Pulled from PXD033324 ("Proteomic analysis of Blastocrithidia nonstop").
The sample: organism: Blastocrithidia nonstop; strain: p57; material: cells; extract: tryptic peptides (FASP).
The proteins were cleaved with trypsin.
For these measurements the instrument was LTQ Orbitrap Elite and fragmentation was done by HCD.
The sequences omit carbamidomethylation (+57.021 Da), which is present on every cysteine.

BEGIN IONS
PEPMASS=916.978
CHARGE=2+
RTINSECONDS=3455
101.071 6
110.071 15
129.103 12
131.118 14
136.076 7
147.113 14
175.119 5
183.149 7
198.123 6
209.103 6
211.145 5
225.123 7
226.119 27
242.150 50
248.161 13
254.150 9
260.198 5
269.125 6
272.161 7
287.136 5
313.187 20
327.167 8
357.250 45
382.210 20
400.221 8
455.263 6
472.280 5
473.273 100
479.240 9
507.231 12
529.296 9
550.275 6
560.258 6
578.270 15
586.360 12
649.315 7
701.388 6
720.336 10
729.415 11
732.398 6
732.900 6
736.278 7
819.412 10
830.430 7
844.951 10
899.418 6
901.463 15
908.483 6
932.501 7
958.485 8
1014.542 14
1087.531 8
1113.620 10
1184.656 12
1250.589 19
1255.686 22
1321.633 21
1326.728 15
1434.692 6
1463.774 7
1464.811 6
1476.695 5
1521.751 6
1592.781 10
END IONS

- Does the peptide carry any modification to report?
  No, none to report.

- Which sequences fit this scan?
  * GSPQHAAAVIGDTVGDPLK - 0.99

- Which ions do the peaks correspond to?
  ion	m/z
int(AAV)	242.150
y3	357.250
y13	1255.686
int(AAAV)	313.187
H immonium	110.071
b6	578.270
y14	1326.728
y9	901.463
y1	147.113
y10	1014.542
y12	1184.656
b5	507.231
y1-H2O	129.103
y7	729.415
b9	819.412
y11	1113.620
b8	720.336
y17++	844.951
a5	479.240
y5	529.296
b12-NH3	1087.531
y15	1463.774
b7	649.315
b10	932.501
a6	550.275
Q immonium	101.071
y15++ M+1	732.900
p-NH3++	908.483
y15++	732.398
b6-H2O	560.258
b16	1476.695
y4	472.280
y2	260.198

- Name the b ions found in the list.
  b5, b6, b7, b8, b9, b10 and b16.

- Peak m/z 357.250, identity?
  That peak, m/z 357.250, is y3: the last 3 residues (PLK), charge 1+.

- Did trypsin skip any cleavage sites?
  Missed cleavages: none.